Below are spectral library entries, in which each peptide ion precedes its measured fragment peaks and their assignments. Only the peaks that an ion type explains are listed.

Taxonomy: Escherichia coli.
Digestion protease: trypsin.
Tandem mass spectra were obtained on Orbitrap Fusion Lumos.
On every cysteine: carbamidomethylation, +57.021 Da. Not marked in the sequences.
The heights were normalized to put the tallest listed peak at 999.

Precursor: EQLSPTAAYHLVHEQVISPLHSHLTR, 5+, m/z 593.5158
240.098	999	b2-H2O
241.082	138	b2-NH3
258.108	298	b2
341.181	150	internal-PTAA
353.181	250	b3-H2O
375.703	184	y6++
440.214	239	b4-H2O
480.771	234	y8++
524.289	250	y9++
551.965	318	y14+++
580.830	226	y10++
584.988	174	y15+++
613.341	444	y5
668.369	334	y17+++
668.703	498	y17+++ 13C
685.879	150	y12-NH3++
694.393	118	y12++
722.723	300	y18+++
746.402	383	y19+++
750.401	204	y6
758.916	143	y13++
770.081	413	y20+++
803.762	530	y21+++
836.114	203	y22+++
836.447	340	y22+++ 13C
876.976	242	y15++
960.535	314	y8
1047.569	190	y9
Confidence in the match: 0.99